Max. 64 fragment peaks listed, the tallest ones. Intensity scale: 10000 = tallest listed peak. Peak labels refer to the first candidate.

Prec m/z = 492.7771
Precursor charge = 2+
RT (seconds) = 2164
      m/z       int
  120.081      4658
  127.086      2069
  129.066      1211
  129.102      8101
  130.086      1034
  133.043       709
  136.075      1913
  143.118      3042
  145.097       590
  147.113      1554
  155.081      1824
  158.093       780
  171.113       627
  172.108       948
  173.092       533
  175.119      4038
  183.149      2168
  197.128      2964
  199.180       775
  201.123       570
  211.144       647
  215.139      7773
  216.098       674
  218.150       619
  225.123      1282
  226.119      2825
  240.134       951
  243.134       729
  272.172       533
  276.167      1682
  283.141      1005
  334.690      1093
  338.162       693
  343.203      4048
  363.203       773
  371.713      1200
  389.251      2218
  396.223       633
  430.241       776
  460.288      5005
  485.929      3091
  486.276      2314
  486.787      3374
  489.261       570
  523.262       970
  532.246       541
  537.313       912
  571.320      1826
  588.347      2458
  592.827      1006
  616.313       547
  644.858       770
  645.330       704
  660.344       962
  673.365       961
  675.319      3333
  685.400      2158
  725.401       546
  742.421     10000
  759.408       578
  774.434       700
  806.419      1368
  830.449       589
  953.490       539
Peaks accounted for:
| m/z | ion |
|---|---|
| 175.119 | y1 |
| 276.167 | y2 |
| 389.251 | y3 |
| 460.288 | y4 |
| 588.347 | y5 |
| 685.400 | y6 |
| 343.203 | y6(2+) |
| 742.421 | y7 |
| 371.713 | y7(2+) |
| 243.134 | b2 |
| 158.093 | y1-NH3 |
| 571.320 | y5-NH3 |
| 334.690 | y6-NH3(2+) |
| 725.401 | y7-NH3 |
| 363.203 | y7-NH3(2+) |
| 225.123 | b2-H2O |
| 215.139 | a2 |
| 127.086 | int(GP-CO) |
| 143.118 | int(IG-CO) |
| 155.081 | int(GP) |
| 171.113 | int(IG) |
| 226.119 | int(PQ) |
| 283.141 | int(GPQ) |
| 396.223 | int(IGPQ) |
Ranked matches:
1. EIGPQALTR, 99%
Calculated mass: 983.5400 Da
Mass error: -0.4 ppm
Bond coverage: 7 of 8
Observed mass: 983.540 Da
Specificity: one end was not made by the enzyme
Stretches of unproven order: E1-I2

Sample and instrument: Taxonomy: Dicentrarchus labrax. Enzyme: trypsin. The spectra were recorded on Orbitrap Exploris 480.